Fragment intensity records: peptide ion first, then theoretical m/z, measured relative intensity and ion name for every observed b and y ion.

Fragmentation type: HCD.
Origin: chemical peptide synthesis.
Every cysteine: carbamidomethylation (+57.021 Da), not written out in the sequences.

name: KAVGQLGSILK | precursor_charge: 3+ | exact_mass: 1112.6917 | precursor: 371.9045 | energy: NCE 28
peak 147.113 / 63 "y1"
peak 187.144 / 2 "y3(2+)"
peak 200.139 / 6 "b2"
peak 230.660 / 3 "y4(2+)"
peak 260.197 / 53 "y2"
peak 299.208 / 14 "b3"
peak 315.713 / 3 "y6(2+)"
peak 356.229 / 26 "b4"
peak 460.313 / 23 "y4"
peak 484.288 / 58 "b5"
peak 517.334 / 100 "y5"
peak 630.419 / 27 "y6"
$$$$

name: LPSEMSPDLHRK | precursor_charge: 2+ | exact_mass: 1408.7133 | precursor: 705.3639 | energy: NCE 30
peak 147.113 / 2 "y1"
peak 211.144 / 9 "b2"
peak 298.176 / 3 "b3"
peak 303.214 / 3 "y2"
peak 426.738 / 2 "y7(2+)"
peak 427.219 / 3 "b4"
peak 440.273 / 8 "y3"
peak 553.357 / 17 "y4"
peak 556.779 / 3 "y9(2+)"
peak 558.259 / 3 "b5"
peak 600.296 / 15 "y10(2+)"
peak 632.311 / 3 "b11(2+)"
peak 648.822 / 100 "y11(2+)"
peak 765.437 / 35 "y6"
peak 852.469 / 25 "y7"
peak 857.371 / 6 "b8"
peak 983.509 / 23 "y8"
peak 1107.514 / 2 "b10"
peak 1112.552 / 10 "y9"
peak 1199.584 / 35 "y10"
peak 1296.636 / 6 "y11"
$$$$

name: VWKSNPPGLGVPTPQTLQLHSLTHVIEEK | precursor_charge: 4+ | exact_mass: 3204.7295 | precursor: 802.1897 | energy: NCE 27
peak 147.113 / 2 "y1"
peak 203.103 / 3 "y3(2+)"
peak 276.155 / 2 "y2"
peak 286.155 / 4 "b2"
peak 405.198 / 2 "y3"
peak 433.730 / 1 "b8(2+)"
peak 490.272 / 2 "b9(2+)"
peak 518.282 / 4 "y4"
peak 518.782 / 12 "b10(2+)"
peak 568.317 / 13 "b11(2+)"
peak 596.820 / 1 "y10(2+)"
peak 615.325 / 6 "b5"
peak 617.350 / 2 "y5"
peak 625.011 / 22 "y16(3+)"
peak 658.693 / 2 "y17(3+)"
peak 667.367 / 1 "b13(2+)"
peak 691.044 / 15 "y18(3+)"
peak 712.378 / 2 "b6"
peak 724.067 / 2 "y19(3+)"
peak 754.409 / 2 "y6"
peak 824.457 / 5 "y14(2+)"
peak 855.457 / 4 "y7"
peak 864.478 / 5 "y24(3+)"
peak 866.452 / 2 "b8"
peak 888.486 / 2 "y15(2+)"
peak 937.013 / 35 "y16(2+)"
peak 974.201 / 2 "y27(3+)"
peak 979.536 / 3 "b9"
peak 987.536 / 4 "y17(2+)"
peak 1036.063 / 69 "y18(2+)"
peak 1036.557 / 100 "b10"
peak 1055.573 / 3 "y9"
peak 1114.108 / 3 "y20(2+)"
peak 1135.626 / 14 "b11"
peak 1192.632 / 3 "y10"
peak 1305.716 / 2 "y11"
peak 1433.775 / 2 "y12"
$$$$

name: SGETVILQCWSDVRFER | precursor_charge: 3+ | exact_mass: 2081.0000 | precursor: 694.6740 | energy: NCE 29
peak 145.061 / 9 "b2"
peak 175.119 / 7 "y1"
peak 226.119 / 1 "y3(2+)"
peak 274.103 / 12 "b3"
peak 353.703 / 5 "y5(2+)"
peak 375.151 / 10 "b4"
peak 451.230 / 1 "y3"
peak 454.733 / 1 "y7(2+)"
peak 474.219 / 7 "b5"
peak 547.773 / 2 "y8(2+)"
peak 587.304 / 3 "b6"
peak 627.788 / 11 "y9(2+)"
peak 691.817 / 27 "y10(2+)"
peak 706.399 / 9 "y5"
peak 748.359 / 60 "y11(2+)"
peak 804.901 / 100 "y12(2+)"
peak 828.446 / 1 "b8"
peak 854.435 / 34 "y13(2+)"
peak 904.959 / 28 "y14(2+)"
peak 969.481 / 4 "y15(2+)"
peak 997.991 / 1 "y16(2+)"
$$$$

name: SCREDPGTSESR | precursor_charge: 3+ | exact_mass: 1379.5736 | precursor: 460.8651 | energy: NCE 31
peak 175.119 / 15 "y1"
peak 262.151 / 28 "y2"
peak 324.624 / 26 "b5(2+)"
peak 367.177 / 16 "y7(2+)"
peak 391.194 / 14 "y3"
peak 401.661 / 14 "b7(2+)"
peak 478.226 / 52 "y4"
peak 533.214 / 5 "b4"
peak 579.273 / 28 "y5"
peak 636.295 / 26 "y6"
peak 648.241 / 100 "b5"
peak 733.348 / 12 "y7"
peak 802.315 / 14 "b7"
$$$$

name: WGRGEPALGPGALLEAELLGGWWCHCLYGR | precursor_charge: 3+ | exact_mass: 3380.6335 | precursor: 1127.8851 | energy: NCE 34
peak 175.119 / 13 "y1"
peak 232.140 / 35 "y2"
peak 395.204 / 31 "y3"
peak 400.209 / 8 "b3"
peak 403.192 / 9 "y6(2+)"
peak 462.738 / 6 "b9(2+)"
peak 483.208 / 6 "y7(2+)"
peak 508.288 / 18 "y4"
peak 511.264 / 5 "b10(2+)"
peak 539.775 / 43 "b11(2+)"
peak 575.294 / 90 "b12(2+)"
peak 586.273 / 50 "b5"
peak 631.836 / 61 "b13(2+)"
peak 668.318 / 44 "y5"
peak 669.287 / 19 "y9(2+)"
peak 688.378 / 26 "b14(2+)"
peak 697.798 / 17 "y10(2+)"
peak 726.308 / 25 "y11(2+)"
peak 752.899 / 37 "b15(2+)"
peak 754.363 / 25 "b7"
peak 782.850 / 17 "y12(2+)"
peak 788.418 / 28 "b16(2+)"
peak 805.377 / 37 "y6"
peak 852.939 / 29 "b17(2+)"
peak 867.447 / 52 "b8"
peak 903.914 / 5 "y14(2+)"
peak 909.481 / 11 "b18(2+)"
peak 924.469 / 45 "b9"
peak 939.432 / 4 "y15(2+)"
peak 965.408 / 46 "y7"
peak 966.023 / 4 "b19(2+)"
peak 1060.496 / 4 "y17(2+)"
peak 1078.543 / 7 "b11"
peak 1149.580 / 26 "b12"
peak 1151.487 / 41 "y8"
peak 1262.664 / 23 "b13"
peak 1337.567 / 15 "y9"
peak 1375.748 / 11 "b14"
peak 1394.588 / 28 "y10"
peak 1451.610 / 100 "y11"
peak 1504.791 / 10 "b15"
peak 1564.694 / 38 "y12"
peak 1575.828 / 5 "b16"
peak 1677.778 / 15 "y13"
peak 1704.870 / 13 "b17"
peak 1806.820 / 8 "y14"
peak 1817.954 / 5 "b18"
peak 1877.857 / 4 "y15"
$$$$

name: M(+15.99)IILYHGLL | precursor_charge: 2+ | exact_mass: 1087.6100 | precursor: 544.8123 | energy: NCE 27
peak 132.102 / 12 "y1"
peak 245.186 / 4 "y2"
peak 261.127 / 52 "b2"
peak 302.207 / 2 "y3"
peak 358.211 / 2 "y6(2+)"
peak 374.211 / 44 "b3"
peak 394.212 / 4 "b6(2+)"
peak 414.753 / 3 "y7(2+)"
peak 422.723 / 29 "b7(2+)"
peak 439.266 / 24 "y4"
peak 479.265 / 15 "b8(2+)"
peak 487.295 / 6 "b4"
peak 602.330 / 29 "y5"
peak 650.358 / 2 "b5"
peak 715.414 / 54 "y6"
peak 787.417 / 3 "b6"
peak 828.498 / 100 "y7"
peak 844.439 / 7 "b7"
peak 941.582 / 8 "y8"
peak 957.523 / 8 "b8"
$$$$

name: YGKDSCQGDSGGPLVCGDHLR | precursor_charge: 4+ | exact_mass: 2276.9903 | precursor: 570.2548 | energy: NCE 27
peak 175.119 / 17 "y1"
peak 213.135 / 4 "y3(2+)"
peak 288.203 / 6 "y2"
peak 356.187 / 23 "y9(3+)"
peak 379.174 / 21 "y6(2+)"
peak 420.171 / 25 "b7(2+)"
peak 423.212 / 6 "y12(3+)"
peak 425.262 / 5 "y3"
peak 428.708 / 18 "y7(2+)"
peak 506.195 / 23 "b9(2+)"
peak 533.777 / 56 "y9(2+)"
peak 551.246 / 8 "b5"
peak 562.287 / 43 "y10(2+)"
peak 590.798 / 55 "y11(2+)"
peak 597.310 / 25 "y5"
peak 634.314 / 95 "y12(2+)"
peak 691.828 / 51 "y13(2+)"
peak 705.650 / 41 "y20(3+)"
peak 720.338 / 79 "y14(2+)"
peak 757.341 / 100 "y6"
peak 856.409 / 26 "y7"
$$$$

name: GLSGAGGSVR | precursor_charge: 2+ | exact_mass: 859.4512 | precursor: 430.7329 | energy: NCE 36
peak 171.113 / 28 "b2"
peak 175.119 / 39 "y1"
peak 258.145 / 6 "b3"
peak 273.653 / 2 "y6(2+)"
peak 274.187 / 3 "y2"
peak 315.166 / 1 "b4"
peak 361.219 / 5 "y3"
peak 386.203 / 1 "b5"
peak 418.241 / 20 "y4"
peak 475.262 / 100 "y5"
peak 546.299 / 36 "y6"
peak 603.321 / 56 "y7"
peak 690.353 / 93 "y8"
$$$$

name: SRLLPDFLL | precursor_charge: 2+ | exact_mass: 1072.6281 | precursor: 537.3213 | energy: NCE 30
peak 132.102 / 11 "y1"
peak 244.140 / 1 "b2"
peak 245.186 / 11 "y2"
peak 284.184 / 1 "b5(2+)"
peak 341.698 / 2 "b6(2+)"
peak 357.224 / 1 "b3"
peak 415.232 / 15 "b7(2+)"
peak 470.309 / 14 "b4"
peak 471.774 / 4 "b8(2+)"
peak 604.334 / 4 "y5"
peak 682.388 / 43 "b6"
peak 829.457 / 100 "b7"
peak 942.541 / 24 "b8"
$$$$

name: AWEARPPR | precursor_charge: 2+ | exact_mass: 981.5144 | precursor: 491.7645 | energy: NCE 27
peak 175.119 / 16 "y1"
peak 258.124 / 46 "b2"
peak 263.166 / 2 "y4(2+)"
peak 272.172 / 1 "y2"
peak 298.685 / 100 "y5(2+)"
peak 363.206 / 10 "y6(2+)"
peak 369.224 / 49 "y3"
peak 387.166 / 10 "b3"
peak 456.246 / 12 "y7(2+)"
peak 596.363 / 7 "y5"
peak 614.305 / 39 "b5"
peak 725.405 / 13 "y6"
peak 808.410 / 2 "b7"
$$$$

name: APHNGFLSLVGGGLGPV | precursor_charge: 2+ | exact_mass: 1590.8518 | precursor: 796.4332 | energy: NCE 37
peak 118.086 / 1 "y1"
peak 169.097 / 1 "b2"
peak 215.139 / 100 "y2"
peak 272.160 / 38 "y3"
peak 306.156 / 5 "b3"
peak 385.245 / 1 "y4"
peak 420.199 / 4 "b4"
peak 442.266 / 1 "y5"
peak 469.248 / 1 "b9(2+)"
peak 477.220 / 2 "b5"
peak 499.287 / 1 "y6"
peak 518.782 / 1 "b10(2+)"
peak 556.309 / 1 "y7"
peak 624.289 / 6 "b6"
peak 655.377 / 1 "y8"
peak 737.373 / 6 "b7"
peak 824.405 / 5 "b8"
peak 937.489 / 8 "b9"
peak 1036.557 / 7 "b10"
peak 1093.579 / 1 "b11"
peak 1150.600 / 1 "b12"
peak 1207.622 / 7 "b13"
peak 1320.706 / 2 "b14"
peak 1377.727 / 2 "b15"
$$$$

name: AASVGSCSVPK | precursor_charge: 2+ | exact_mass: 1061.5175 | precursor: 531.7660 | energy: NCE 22
peak 143.081 / 15 "b2"
peak 147.113 / 2 "y1"
peak 230.114 / 15 "b3"
peak 244.166 / 41 "y2"
peak 329.182 / 13 "b4"
peak 343.234 / 2 "y3"
peak 367.679 / 1 "y7(2+)"
peak 386.203 / 4 "b5"
peak 417.213 / 6 "y8(2+)"
peak 430.266 / 2 "y4"
peak 460.729 / 49 "y9(2+)"
peak 473.235 / 1 "b6"
peak 496.247 / 7 "y10(2+)"
peak 590.297 / 4 "y5"
peak 633.266 / 1 "b7"
peak 677.329 / 15 "y6"
peak 720.298 / 1 "b8"
peak 734.350 / 100 "y7"
peak 819.367 / 12 "b9"
peak 833.419 / 16 "y8"
peak 916.419 / 1 "b10"
peak 920.451 / 27 "y9"
peak 991.488 / 1 "y10"
$$$$

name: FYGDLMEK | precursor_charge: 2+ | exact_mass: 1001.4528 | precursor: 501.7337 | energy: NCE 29
peak 147.113 / 4 "y1"
peak 276.155 / 10 "y2"
peak 311.139 / 8 "b2"
peak 368.160 / 1 "b3"
peak 407.196 / 9 "y3"
peak 428.199 / 2 "y7(2+)"
peak 483.187 / 1 "b4"
peak 520.280 / 15 "y4"
peak 635.307 / 4 "y5"
peak 692.328 / 100 "y6"
peak 727.312 / 1 "b6"
peak 855.392 / 41 "y7"
$$$$